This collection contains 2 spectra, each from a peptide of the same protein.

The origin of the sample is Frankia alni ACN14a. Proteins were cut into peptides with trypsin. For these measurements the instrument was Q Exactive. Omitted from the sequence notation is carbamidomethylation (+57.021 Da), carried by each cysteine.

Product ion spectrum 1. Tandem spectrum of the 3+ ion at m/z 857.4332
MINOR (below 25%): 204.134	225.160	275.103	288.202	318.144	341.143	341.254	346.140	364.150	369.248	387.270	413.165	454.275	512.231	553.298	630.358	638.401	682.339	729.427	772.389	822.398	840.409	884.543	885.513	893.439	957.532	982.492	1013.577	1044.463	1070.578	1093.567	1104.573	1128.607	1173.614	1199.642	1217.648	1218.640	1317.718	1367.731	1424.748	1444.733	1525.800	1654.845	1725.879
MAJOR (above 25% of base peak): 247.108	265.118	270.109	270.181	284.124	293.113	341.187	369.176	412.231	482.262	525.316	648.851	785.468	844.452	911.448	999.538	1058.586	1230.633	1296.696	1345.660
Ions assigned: 204.134: y2, 412.231: y4, 525.316: y5, 638.401: y6, 785.468: y7, 884.543: y8, 1013.577: y9, 1128.607: y10, 1199.642: y11, 1296.696: y12, 648.851: y12^2, 1367.731: y13, 1424.748: y14, 1525.800: y15, 1654.845: y16, 1725.879: y17, 293.113: b2, 364.150: b3, 275.103: b2-H2O, 346.140: b3-H2O, 265.118: a2, 270.109: int. PGD, 284.124: int. PAD, 341.143: int. APGD, 369.176: int. PGDV, 413.165: int. PADE, 482.262: int. PGDVL, 553.298: int. PGDVLA
Hits:
* EYAPGDVLAETGAPADEVFLIAHGK (prob. 99%)

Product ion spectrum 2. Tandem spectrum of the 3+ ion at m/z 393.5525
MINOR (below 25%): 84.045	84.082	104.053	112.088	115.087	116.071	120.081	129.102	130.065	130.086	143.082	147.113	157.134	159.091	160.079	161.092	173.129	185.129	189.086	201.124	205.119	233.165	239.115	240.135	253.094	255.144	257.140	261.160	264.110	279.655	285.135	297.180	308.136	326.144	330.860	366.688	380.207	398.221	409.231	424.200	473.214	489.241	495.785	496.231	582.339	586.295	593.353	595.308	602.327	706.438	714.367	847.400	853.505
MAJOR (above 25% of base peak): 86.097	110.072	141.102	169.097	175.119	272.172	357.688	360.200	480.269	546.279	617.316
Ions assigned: 175.119: y1, 272.172: y2, 409.231: y3, 205.119: y3^2, 480.269: y4, 593.353: y5, 297.180: y5^2, 706.438: y6, 853.505: y7, 495.785: y8^2, 330.860: y8^3, 189.086: b2, 326.144: b3, 473.214: b4, 586.295: b5, 255.144: y2-NH3, 308.136: b3-H2O, 161.092: a2, 157.134: int. LA-CO, 185.129: int. LA, 233.165: int. FL-CO, 239.115: int. TH, 257.140: int. HF-CO, 261.160: int. FL, 285.135: int. HF, 398.221: int. HFL, 86.097: immonium L/I, 110.072: immonium H, 112.088: immonium R-NH3, 120.081: immonium F
Hits:
* STHFLLAHPR (prob. 99%)
Likely co-fragmented peptide: APAWGGAR, 2+, precursor 393.21. Ions: 169.097: b2, 240.135: b3, 360.200: y4, 546.279: y5, 617.316: y6, 714.367: y7

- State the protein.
  Nucleotide-binding protein (FRAAL6506, Q0RBQ5).

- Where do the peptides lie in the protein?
  EYAPGDVLAETGAPADEVFLIAHGK (124-148), STHFLLAHPR (347-356).

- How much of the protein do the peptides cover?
  The peptides include 35 of the 475 residues of the protein (7%).